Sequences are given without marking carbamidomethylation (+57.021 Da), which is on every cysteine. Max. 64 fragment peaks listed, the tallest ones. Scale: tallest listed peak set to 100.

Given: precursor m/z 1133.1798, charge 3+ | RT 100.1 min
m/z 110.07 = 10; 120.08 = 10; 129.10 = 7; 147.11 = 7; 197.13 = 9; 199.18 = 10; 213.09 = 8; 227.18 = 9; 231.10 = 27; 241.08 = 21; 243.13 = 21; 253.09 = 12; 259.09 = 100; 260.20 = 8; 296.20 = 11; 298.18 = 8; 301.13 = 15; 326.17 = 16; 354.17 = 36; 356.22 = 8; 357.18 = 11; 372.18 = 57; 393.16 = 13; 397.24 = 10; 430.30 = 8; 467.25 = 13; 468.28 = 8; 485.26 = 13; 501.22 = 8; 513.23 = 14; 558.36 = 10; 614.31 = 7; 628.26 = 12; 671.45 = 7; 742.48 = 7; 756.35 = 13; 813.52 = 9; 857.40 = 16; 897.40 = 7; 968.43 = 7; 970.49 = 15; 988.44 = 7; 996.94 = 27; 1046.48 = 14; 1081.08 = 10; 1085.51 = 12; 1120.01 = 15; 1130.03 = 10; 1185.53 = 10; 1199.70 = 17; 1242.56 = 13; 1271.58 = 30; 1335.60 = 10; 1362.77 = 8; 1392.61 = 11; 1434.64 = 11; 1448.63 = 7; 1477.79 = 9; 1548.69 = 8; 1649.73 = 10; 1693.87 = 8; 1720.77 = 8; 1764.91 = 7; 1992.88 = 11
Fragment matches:
mz,ion
110.07,Imm-H
120.08,Imm-F
199.18,internal IL-28
227.18,internal IL
231.10,a2
241.08,b2-18
243.13,y2-18
253.09,internal N[+0.9840]H
259.09,b2
301.13,internal NW
354.17,b3-18
356.22,internal EIL
357.18,internal LEN
372.18,b3
393.16,internal NMF
467.25,b4-18
485.26,b4
513.23,y4
614.31,b5
628.26,y5
756.35,y6
857.40,y7
897.40,b7-17
968.43,y17^2
970.49,y8
988.44,y18-17^2
996.94,y18^2
1046.48,y19^2
1085.51,y9
1120.01,y20^2
1185.53,y21^2
1242.56,y22^2
1271.58,y11
1335.60,y23^2
1392.61,y24^2
1434.64,y12
1448.63,y25-17^2
1548.69,y13
1649.73,y14
1720.77,y15
1992.88,y18
Potential peptides:
1) EEILENWNMFVGSQATNYGEDLTKN[+0.9840]HDEL (0.99)
Mods: deamidation on N25
Molecular formula: C147H217N37O54S
Precursor mass error: +2.5 ppm
Bond coverage: 22 of 28
Measured neutral mass: 3396.518 Da

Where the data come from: Origin (species): Homo sapiens. Recorded for this sample: material: bladder tissue; method: LC-MS/MS, Q Exactive HF. Fragmentation: HCD.